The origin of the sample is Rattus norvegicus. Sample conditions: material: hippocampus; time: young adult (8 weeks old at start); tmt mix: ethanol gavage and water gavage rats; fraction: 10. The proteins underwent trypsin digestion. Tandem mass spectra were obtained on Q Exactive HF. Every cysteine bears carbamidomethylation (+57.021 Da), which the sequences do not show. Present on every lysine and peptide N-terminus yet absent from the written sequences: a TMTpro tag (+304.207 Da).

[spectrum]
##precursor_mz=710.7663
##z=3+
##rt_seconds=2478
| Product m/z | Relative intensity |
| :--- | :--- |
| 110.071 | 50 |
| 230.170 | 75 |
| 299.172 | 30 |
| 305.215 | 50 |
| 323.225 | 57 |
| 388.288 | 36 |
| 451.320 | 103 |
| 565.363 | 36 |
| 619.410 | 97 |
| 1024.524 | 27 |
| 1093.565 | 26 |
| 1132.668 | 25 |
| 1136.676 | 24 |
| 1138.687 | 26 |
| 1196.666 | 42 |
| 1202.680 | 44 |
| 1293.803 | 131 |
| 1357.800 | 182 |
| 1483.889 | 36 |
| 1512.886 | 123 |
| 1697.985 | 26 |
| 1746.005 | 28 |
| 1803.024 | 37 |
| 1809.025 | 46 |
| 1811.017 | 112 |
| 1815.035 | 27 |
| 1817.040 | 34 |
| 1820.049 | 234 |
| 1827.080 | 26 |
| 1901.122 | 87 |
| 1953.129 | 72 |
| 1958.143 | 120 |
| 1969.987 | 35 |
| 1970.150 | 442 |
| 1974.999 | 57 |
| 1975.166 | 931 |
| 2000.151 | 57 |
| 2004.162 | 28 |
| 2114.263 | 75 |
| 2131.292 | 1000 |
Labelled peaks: 451.320 is y1 +K | 619.410 is y3 +PA | 305.215 is intact tag
Call: RFEEGVGKPAK [about even]
Measured neutral mass: 2129.277 Da